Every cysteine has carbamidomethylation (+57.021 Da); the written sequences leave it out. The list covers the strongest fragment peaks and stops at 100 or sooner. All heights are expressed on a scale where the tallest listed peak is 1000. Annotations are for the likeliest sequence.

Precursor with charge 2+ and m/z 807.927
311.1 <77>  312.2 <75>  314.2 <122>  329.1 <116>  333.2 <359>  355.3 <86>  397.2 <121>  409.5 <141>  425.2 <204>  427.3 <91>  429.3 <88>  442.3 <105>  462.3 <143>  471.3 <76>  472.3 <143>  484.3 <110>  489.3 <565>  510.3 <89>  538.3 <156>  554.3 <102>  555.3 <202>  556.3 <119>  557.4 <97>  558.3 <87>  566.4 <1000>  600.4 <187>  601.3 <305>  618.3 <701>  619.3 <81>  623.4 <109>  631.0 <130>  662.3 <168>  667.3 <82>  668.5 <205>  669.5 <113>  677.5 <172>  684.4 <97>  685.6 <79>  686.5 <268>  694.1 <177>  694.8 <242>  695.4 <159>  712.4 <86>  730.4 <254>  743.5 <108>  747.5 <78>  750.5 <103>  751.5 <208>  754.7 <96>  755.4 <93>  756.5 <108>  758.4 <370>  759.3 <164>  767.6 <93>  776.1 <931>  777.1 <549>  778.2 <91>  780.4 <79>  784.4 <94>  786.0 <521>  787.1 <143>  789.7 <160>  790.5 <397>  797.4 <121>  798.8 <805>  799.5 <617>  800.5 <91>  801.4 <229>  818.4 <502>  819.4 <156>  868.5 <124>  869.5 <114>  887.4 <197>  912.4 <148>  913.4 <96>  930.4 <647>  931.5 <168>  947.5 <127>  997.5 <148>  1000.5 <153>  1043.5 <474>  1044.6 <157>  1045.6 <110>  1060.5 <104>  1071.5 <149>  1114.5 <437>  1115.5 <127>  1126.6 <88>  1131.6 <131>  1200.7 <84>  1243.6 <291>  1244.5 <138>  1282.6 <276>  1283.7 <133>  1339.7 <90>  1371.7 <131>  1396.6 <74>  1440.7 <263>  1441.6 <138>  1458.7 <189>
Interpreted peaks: [(333.2, "y3"), (355.3, "b3"), (471.3, "y4-H2O"), (472.3, "y4-NH3"), (484.3, "b4"), (489.3, "y4"), (538.3, "b5-NH3"), (555.3, "b5"), (566.4, "y10^2"), (600.4, "y5-H2O"), (601.3, "y5-NH3"), (618.3, "y5"), (619.3, "y5+i"), (631.0, "y11^2"), (668.5, "b6"), (669.5, "b6+i"), (694.8, "y12^2"), (730.4, "y6-NH3"), (747.5, "y6"), (751.5, "y13^2"), (780.4, "b7-NH3"), (797.4, "b7"), (798.8, "precursor-H2O^2"), (801.4, "y7-NH3"), (818.4, "y7"), (819.4, "y7+i"), (868.5, "b8"), (930.4, "y8-NH3"), (931.5, "y8-NH3+i"), (947.5, "y8"), (997.5, "b9"), (1043.5, "y9-NH3"), (1044.6, "y9-NH3+i"), (1060.5, "y9"), (1114.5, "y10-NH3"), (1115.5, "y10-NH3+i"), (1126.6, "b10"), (1131.6, "y10"), (1243.6, "y11-NH3"), (1244.5, "y11-NH3+i"), (1282.6, "b11"), (1283.7, "b11+i"), (1339.7, "b12"), (1371.7, "y12-NH3"), (1440.7, "b13"), (1441.6, "b13+i")]
Possible peptides:
1. LLQEALEAEERGTR (prob. 99%)
Modifications: none; Theoretical neutral mass: 1613.8373 Da; Cleavages seen: 13 of 13; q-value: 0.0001; Precursor neutral mass: 1613.839 Da; Order not shown by the fragments: none

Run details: The measurements used Orbitrap Fusion ETD as the mass spectrometer and CID for fragmentation. Fragment tolerance: 0.5 m/z. Source: synthetic peptides.